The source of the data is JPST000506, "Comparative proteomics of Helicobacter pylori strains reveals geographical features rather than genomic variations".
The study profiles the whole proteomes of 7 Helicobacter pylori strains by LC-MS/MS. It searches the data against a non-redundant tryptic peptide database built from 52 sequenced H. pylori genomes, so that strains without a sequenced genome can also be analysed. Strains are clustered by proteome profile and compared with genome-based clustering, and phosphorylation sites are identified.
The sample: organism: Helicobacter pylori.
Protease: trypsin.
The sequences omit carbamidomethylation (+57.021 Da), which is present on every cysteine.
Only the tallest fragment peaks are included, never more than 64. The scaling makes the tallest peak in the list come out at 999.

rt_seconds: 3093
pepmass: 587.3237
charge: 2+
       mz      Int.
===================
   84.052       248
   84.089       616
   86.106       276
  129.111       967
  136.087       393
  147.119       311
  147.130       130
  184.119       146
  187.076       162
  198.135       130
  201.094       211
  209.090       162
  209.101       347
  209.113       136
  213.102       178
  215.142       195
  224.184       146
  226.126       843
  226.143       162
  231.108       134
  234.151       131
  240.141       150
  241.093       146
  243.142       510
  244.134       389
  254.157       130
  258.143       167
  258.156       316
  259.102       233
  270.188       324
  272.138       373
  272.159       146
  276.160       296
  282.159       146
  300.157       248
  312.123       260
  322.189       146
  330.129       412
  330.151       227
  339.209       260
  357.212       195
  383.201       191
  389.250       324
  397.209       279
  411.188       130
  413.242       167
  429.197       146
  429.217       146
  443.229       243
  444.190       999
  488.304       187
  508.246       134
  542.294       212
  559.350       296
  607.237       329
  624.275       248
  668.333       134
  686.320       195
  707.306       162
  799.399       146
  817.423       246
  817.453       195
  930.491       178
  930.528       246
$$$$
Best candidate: DKIEEAVIEK [good, 90%]
Modified residues: none | Elemental formula: C51H88N12O19 | Calculated mass: 1172.6289 Da | Share of listed intensity explained: 16% | Bonds covered: 6 of 9 | From protein: ATP-dependent protease ATPase subunit HslU (hslU, O25254) | Protein positions: 123-132 | Measured neutral mass: 1172.633 Da | Residues the ladder does not order: D1-K2, E9-K10
Annotated peaks:
y2 276.160
y3 389.250
y4 488.304
y5 559.350
y7 817.423
y8 930.528
b2 244.134
b3 357.212
y2-H2O 258.143
b3-H2O 339.209
b6-H2O 668.333